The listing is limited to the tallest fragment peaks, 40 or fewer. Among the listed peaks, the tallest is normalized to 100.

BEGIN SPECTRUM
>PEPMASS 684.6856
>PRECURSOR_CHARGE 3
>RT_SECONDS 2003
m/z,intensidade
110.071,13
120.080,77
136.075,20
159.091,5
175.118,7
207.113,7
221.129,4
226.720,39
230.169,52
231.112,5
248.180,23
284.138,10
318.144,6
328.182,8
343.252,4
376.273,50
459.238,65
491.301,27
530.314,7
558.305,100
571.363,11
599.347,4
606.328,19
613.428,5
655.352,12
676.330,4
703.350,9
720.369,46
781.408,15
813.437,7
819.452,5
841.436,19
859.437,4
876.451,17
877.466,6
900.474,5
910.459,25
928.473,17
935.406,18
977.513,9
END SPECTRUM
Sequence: [TMT6plex]-NDVPWSFTGVNDDK[TMT6plex]
Estimated confidence: 99%
Competing matches: none
Precursor error: -0.8 ppm
Backbone bonds with an ion: 11 of 13
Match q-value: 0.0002
Measured neutral mass: 2051.035 Da
Order not fixed by the main ion series: N1-D2, G9-V10
Fragment assignments: 376.273: y1, 491.301: y2, 606.328: y3, 720.369: y4, 876.451: y6, 977.513: y7, 459.238: b2, 558.305: b3, 655.352: b4, 841.436: b5, 928.473: b6, 703.350: y4-NH3, 859.437: y6-NH3, 910.459: b6-H2O, 530.314: a3, 813.437: a5, 900.474: a6, 284.138: internal-PW, 120.080: Imm-F, 159.091: Imm-W, 230.169: cleaved tag, 877.466: y6 M+1

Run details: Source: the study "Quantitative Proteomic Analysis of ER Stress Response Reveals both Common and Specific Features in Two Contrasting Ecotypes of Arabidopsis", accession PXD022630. The sample derives from Arabidopsis thaliana. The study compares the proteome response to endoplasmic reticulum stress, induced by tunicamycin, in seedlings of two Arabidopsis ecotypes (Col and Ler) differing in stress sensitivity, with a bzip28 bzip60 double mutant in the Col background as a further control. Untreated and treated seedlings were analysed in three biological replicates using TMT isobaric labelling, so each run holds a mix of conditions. Sample conditions: material: whole seedlings. Digestion was done with trypsin. Setup: Q Exactive, HCD.